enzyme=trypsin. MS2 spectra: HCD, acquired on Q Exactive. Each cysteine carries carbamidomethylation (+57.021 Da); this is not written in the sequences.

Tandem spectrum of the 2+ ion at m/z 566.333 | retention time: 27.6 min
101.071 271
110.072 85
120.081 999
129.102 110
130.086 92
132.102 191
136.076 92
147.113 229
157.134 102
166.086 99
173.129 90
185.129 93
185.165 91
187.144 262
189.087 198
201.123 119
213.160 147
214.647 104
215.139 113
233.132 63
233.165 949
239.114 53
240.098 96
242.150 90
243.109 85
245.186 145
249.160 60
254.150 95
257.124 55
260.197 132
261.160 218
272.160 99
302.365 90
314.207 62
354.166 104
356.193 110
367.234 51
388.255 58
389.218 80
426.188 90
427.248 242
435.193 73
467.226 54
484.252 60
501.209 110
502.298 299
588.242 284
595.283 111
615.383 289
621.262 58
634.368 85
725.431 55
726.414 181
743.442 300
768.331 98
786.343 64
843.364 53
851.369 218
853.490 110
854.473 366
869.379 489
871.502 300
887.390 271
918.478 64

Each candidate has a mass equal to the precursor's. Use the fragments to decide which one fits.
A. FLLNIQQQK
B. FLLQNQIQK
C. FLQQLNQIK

C, peptide FLQQLNQIK.

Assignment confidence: firm, 99%
Explained peaks: imm. F 120.08 | a2 233.17 | y7-NH3 854.47 | y6 743.44 | y7 871.50 | y4 502.30 | y5 615.38 | imm. Q 101.07 | y1 147.11 | b2 261.16 | y6-NH3 726.41 | y2 260.20 | int(QLN) 356.19 | y1-H2O 129.10 | y1-NH3 130.09 | int(LQ) 242.15 | int(NQ) 243.11 | b3 389.22 | int(QQLN) 484.25 | y3 388.26 | int(QQ) 257.12